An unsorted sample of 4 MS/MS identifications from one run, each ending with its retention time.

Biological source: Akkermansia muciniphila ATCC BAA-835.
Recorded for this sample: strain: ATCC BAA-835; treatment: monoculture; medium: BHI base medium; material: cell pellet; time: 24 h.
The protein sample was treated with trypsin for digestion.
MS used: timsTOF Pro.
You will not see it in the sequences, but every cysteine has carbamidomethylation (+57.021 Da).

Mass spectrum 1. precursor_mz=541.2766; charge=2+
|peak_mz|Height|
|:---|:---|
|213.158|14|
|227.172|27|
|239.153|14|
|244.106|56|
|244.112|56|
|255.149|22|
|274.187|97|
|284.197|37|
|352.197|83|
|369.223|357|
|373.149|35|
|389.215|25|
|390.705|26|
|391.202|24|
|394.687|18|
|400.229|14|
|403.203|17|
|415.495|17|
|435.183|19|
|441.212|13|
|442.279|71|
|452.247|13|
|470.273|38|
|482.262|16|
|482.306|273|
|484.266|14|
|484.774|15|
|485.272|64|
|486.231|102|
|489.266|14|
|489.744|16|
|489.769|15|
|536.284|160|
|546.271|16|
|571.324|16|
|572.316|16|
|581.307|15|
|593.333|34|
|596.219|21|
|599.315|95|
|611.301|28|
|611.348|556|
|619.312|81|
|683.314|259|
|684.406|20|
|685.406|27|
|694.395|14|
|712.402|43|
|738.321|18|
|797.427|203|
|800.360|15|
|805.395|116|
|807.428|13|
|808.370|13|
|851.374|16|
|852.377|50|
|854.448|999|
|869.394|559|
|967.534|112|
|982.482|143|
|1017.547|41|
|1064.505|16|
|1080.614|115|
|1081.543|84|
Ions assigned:
213.158	b2
274.187	y2
389.215	y3
536.284	y4
546.271	b4
596.219	internal WM[Oxidation]FD
683.314	y5
805.395	y6-CH4SO
808.370	b6
851.374	y6-H2O
852.377	y6-NH3
869.394	y6
982.482	y7
1081.543	precursor
Proposed sequence: VLWM[Oxidation]FDVR, very high
Probable second peptide in the scan: LLGWELPPR, 2+, precursor 540.81. Ions: b3 284.197, y3 369.223, b4 470.273, y4 482.306, b5 599.315, y5 611.348, b6 712.402, y6 797.427, y7 854.448, y8 967.534
RT (min): 21.0

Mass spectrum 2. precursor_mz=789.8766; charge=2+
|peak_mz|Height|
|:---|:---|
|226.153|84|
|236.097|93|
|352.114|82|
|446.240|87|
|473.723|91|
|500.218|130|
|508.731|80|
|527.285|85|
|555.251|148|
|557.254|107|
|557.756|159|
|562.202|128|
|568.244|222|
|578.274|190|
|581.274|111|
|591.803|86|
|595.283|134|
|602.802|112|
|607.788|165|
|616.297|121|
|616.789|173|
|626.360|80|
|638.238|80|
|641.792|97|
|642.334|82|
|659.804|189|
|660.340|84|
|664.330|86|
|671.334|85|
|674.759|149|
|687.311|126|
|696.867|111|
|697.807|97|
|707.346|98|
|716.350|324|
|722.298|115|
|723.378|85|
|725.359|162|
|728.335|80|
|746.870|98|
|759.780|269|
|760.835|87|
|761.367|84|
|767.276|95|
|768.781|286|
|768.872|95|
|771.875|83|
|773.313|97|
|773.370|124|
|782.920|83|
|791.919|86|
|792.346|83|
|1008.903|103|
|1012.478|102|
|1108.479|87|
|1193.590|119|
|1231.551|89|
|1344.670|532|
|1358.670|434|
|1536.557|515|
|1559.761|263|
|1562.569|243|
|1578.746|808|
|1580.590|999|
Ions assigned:
446.240	b4
578.274	y5
607.788	b11-NH3²⁺
616.297	b11²⁺
664.330	b12-NH3²⁺
671.334	y12-NH3²⁺
707.346	b13-H2O²⁺
716.350	b13²⁺
761.367	y13²⁺
1344.670	b12
1358.670	y12
1578.746	precursor
Proposed sequence: GYPKPETDITELSE, very high
RT (min): 15.5

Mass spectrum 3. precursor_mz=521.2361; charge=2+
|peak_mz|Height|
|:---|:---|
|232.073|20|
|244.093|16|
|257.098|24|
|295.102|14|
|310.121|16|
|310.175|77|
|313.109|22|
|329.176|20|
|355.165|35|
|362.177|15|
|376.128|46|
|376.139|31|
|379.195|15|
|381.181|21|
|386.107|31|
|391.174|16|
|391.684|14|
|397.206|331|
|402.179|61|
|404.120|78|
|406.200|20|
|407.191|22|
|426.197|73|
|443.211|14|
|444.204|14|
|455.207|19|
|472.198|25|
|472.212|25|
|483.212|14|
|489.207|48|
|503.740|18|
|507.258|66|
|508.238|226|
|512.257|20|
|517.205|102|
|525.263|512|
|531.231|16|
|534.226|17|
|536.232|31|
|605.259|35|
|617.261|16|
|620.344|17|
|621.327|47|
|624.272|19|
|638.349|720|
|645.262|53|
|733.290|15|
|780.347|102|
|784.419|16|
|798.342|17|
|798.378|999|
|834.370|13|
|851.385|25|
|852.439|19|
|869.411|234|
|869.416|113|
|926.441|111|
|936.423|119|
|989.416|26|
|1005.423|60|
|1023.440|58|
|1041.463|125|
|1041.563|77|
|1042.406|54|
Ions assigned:
232.073	internal AC
244.093	b3
310.175	y2
376.128	a4
379.195	y3-H2O
386.107	b4-H2O
397.206	y3
402.179	internal CLQ
404.120	b4
455.207	y8-NH3²⁺
489.207	a5
507.258	y4-H2O
508.238	y4-NH3
517.205	b5
525.263	y4
620.344	y5-H2O
621.327	y5-NH3
638.349	y5
645.262	b6
798.378	y6
869.416	y7
926.441	y8
1041.463	precursor
Proposed sequence: DGACLQSYK, very high
RT (min): 9.5

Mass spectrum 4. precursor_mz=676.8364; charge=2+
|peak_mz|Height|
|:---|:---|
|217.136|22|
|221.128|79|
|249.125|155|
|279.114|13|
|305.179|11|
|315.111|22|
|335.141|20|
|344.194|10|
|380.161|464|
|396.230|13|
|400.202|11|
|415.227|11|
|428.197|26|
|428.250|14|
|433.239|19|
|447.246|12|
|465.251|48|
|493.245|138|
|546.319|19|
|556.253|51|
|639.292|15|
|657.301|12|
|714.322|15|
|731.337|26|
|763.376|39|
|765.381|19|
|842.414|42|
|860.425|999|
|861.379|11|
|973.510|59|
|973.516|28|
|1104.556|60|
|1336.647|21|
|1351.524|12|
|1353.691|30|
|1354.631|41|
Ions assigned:
221.128	a2
249.125	b2
279.114	internal FM
305.179	y3
315.111	internal PGC
380.161	b3
415.227	y4-H2O
428.197	internal IPGC
433.239	y4
465.251	a4
493.245	b4
546.319	y5
556.253	internal PGCIQ
657.301	internal PGCIQT
763.376	y7
842.414	y8-H2O
860.425	y8
973.516	y9
1104.556	y10
Proposed sequence: TFMIPGCIQTGK, very high
RT (min): 18.4